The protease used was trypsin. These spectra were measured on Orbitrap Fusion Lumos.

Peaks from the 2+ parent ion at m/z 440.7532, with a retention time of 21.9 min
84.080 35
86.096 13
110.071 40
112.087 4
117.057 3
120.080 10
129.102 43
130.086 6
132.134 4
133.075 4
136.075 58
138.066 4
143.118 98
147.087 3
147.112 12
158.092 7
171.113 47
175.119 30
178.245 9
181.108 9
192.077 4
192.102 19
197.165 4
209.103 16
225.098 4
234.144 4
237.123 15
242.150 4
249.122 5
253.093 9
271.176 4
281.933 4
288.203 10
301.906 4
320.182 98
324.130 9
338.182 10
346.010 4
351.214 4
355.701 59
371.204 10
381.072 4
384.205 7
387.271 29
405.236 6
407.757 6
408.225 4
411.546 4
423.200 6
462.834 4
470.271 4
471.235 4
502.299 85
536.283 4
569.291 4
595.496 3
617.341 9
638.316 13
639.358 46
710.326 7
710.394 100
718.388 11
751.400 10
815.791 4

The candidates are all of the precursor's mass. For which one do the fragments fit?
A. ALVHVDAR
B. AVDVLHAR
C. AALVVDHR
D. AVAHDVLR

Answer: D
The counts of b and y ions that match are 2 for A, 5 for B, 2 for C and 11 for D.

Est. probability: 99%
Ions assigned:
86.096,imm L/I
110.071,imm H
112.087,imm R-NH3
143.118,a2
158.092,y1-NH3
171.113,b2
175.119,y1
181.108,internal-AH-CO
209.103,internal-AH
225.098,internal-HD-CO
242.150,b3
253.093,internal-HD
271.176,y2-NH3
288.203,y2
320.182,y5 2+
324.130,internal-AHD
355.701,y6 2+
387.271,y3
405.236,y7 2+
423.200,internal-VAHD
502.299,y4
639.358,y5
710.394,y6
Apparently also in the isolation window: YTFVHSK (2+), giving y1 147.112, y2 234.144, y3 371.204, y4 470.271, y5 617.341, y6 718.388